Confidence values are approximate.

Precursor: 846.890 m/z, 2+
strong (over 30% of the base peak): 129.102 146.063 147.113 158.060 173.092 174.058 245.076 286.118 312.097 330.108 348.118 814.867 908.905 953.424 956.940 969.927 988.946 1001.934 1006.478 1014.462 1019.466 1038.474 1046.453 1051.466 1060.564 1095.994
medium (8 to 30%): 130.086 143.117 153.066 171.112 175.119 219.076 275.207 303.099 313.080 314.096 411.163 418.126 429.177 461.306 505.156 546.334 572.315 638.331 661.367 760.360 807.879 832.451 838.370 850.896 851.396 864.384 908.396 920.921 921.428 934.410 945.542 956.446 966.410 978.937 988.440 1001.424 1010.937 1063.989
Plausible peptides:
1. (+42.01)-MEDSQDLNEQSVKK | almost certain
Explained intensity: 21%
Bonds covered: 10 of 13
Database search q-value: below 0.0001
From protein: Protein phosphatase EYA4 (EYA4, O95677)
Location: 1-14
Annotation:
129.10 y1-H2O
130.09 y1-NH3
146.06 a1
147.11 y1
174.06 b1
275.21 y2
303.10 b2
418.13 b3
461.31 y4
505.16 b4
638.33 y11 2+
760.36 y13 2+
832.45 y7
838.37 precursor-NH3 2+
945.54 y8
1060.56 y9

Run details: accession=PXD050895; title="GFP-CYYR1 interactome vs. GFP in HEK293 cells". The sample was prepared from Homo sapiens. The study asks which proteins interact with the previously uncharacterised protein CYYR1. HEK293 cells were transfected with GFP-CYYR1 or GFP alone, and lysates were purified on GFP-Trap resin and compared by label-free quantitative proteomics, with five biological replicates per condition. Conditions of this sample: strain: HEK293; material: cell lysate; extract: GFP-Trap affinity pull-down. Proteolysis was carried out with trypsin. Spectra were acquired by HCD fragmentation; the instrument was Q Exactive HF-X.